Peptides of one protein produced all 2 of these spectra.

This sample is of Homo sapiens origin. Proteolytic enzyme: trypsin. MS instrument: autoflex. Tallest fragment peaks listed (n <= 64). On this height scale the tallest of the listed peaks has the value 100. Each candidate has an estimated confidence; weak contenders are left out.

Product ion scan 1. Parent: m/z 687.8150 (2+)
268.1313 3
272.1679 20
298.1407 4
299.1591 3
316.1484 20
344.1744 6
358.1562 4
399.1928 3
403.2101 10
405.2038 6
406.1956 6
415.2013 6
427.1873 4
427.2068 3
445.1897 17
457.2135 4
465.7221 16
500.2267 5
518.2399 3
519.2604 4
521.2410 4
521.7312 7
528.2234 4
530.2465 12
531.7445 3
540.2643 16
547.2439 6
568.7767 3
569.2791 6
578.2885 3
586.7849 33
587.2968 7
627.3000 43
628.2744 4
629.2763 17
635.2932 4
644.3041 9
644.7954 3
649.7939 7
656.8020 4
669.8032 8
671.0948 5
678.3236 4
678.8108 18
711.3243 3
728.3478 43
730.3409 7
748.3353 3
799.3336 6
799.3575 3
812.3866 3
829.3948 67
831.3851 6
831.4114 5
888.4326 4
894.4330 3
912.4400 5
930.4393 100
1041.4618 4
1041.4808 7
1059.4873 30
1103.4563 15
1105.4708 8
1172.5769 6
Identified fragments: 272.17 -> y2 | 403.21 -> y3 | 540.26 -> y4 | 627.30 -> y5 | 728.35 -> y6 | 829.39 -> y7 | 415.20 -> y7(2+) | 930.44 -> y8 | 465.72 -> y8(2+) | 1059.49 -> y9 | 530.25 -> y9(2+) | 1172.58 -> y10 | 586.78 -> y10(2+) | 644.30 -> y11(2+) | 316.15 -> b3 | 445.19 -> b4 | 748.34 -> b7 | 1103.46 -> b10 | 711.32 -> y6-17 | 406.20 -> y7-18(2+) | 912.44 -> y8-18 | 457.21 -> y8-17(2+) | 1041.48 -> y9-18 | 521.24 -> y9-18(2+) | 521.73 -> y9-17(2+) | 635.29 -> y11-18(2+) | 298.14 -> b3-18 | 427.19 -> b4-18 | 528.22 -> b5-18 | 629.28 -> b6-18 | 678.81 -> precursor-18(2+) | 358.16 -> int DLE
Best hit: SDLETTTSHMPR
Certainty: very high, 99%

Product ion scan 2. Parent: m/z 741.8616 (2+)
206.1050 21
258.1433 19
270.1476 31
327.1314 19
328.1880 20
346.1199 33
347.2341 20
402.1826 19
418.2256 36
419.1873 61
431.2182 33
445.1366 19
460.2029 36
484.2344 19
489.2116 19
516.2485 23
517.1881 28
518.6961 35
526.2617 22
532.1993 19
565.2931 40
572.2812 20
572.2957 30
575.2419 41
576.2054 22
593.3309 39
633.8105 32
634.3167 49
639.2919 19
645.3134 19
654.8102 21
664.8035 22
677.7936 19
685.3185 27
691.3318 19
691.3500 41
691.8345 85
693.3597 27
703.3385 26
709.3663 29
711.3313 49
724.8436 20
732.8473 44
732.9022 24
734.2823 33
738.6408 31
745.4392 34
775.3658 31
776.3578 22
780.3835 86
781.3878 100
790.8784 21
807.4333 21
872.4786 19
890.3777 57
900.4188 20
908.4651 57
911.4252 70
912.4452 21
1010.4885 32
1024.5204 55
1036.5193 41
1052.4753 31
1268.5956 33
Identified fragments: 418.23 -> y4 | 565.29 -> y5 | 693.36 -> y6 | 780.38 -> y7 | 911.43 -> y8 | 1024.52 -> y9 | 1268.60 -> y11 | 685.32 -> y12(2+) | 572.30 -> b5 | 703.34 -> b6 | 900.42 -> b8-18 | 732.85 -> precursor-18(2+)
Best hit: ITDEIMSQFPSSK
Certainty: very high, 99%

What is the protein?
Transforming growth factor beta-1-induced transcript 1 protein (TGFB1I1, O43294).

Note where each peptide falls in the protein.
SDLETTTSHMPR (9-20), ITDEIMSQFPSSK (107-119).

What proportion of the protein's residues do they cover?
5% of the sequence (25 out of 461 residues).